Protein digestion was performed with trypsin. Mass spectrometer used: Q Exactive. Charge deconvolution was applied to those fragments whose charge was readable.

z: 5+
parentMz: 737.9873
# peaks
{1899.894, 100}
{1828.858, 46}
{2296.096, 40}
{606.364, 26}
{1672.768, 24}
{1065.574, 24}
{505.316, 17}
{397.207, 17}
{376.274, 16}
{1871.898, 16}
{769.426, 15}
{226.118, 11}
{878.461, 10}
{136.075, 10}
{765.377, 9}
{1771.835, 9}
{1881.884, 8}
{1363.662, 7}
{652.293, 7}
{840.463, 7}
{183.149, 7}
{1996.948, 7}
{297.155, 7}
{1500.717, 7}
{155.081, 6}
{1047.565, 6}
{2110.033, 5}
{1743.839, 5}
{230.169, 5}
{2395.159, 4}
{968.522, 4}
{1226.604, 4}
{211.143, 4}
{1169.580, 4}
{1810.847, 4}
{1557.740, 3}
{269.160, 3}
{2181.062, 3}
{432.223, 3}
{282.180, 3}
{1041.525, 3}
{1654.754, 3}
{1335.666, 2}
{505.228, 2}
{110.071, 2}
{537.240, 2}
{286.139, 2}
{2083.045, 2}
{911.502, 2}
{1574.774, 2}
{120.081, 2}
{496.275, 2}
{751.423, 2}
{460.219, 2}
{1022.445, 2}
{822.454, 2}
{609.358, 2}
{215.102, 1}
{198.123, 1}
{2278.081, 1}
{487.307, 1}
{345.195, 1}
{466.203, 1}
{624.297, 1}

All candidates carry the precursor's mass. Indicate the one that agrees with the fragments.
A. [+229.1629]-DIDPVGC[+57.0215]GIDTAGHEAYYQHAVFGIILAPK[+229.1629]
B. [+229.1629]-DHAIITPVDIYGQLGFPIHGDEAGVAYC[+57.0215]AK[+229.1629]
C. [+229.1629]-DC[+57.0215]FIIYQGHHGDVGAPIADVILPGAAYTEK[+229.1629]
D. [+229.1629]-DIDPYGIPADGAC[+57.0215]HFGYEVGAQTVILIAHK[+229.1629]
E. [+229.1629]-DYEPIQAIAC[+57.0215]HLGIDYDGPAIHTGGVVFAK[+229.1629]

Candidate C: [+229.1629]-DC[+57.0215]FIIYQGHHGDVGAPIADVILPGAAYTEK[+229.1629]. b and y ions with a match: 4 for A, 2 for B, 28 for C, 2 for D and 2 for E.

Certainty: very high
Identified fragments: 110.071 (imm H); 120.081 (imm F); 136.075 (imm Y); 155.081 (PG internal); 183.149 (PI-28 internal); 211.143 (PI internal); 215.102 (DV internal); 226.118 (GAP internal); 230.169 (whole tag); 282.180 (API internal); 286.139 (ADV internal); 297.155 (PGAA internal); 345.195 (b1); 376.274 (y1); 397.207 (PIAD internal); 460.219 (PGAAY internal); 487.307 (y2-18); 496.275 (PIADV internal); 505.228 (b2); 505.316 (y2); 606.364 (y3); 609.358 (PIADVI internal); 624.297 (a3); 652.293 (b3); 751.423 (y4-18); 765.377 (b4); 769.426 (y4); 822.454 (y5-18); 840.463 (y5); 878.461 (b5); 911.502 (y6); 968.522 (y7); 1041.525 (b6); 1047.565 (y8-18); 1065.574 (y8); 1169.580 (b7); 1226.604 (b8); 1335.666 (a9); 1363.662 (b9); 1500.717 (b10); 1557.740 (b11); 1654.754 (b12-18); 1672.768 (b12); 1743.839 (a13); 1771.835 (b13); 1810.847 (b14-18); 1828.858 (b14); 1871.898 (a15); 1881.884 (b15-18); 1899.894 (b15); 1996.948 (b16); 2110.033 (b17); 2181.062 (b18); 2278.081 (b19-18); 2296.096 (b19); 2395.159 (b20)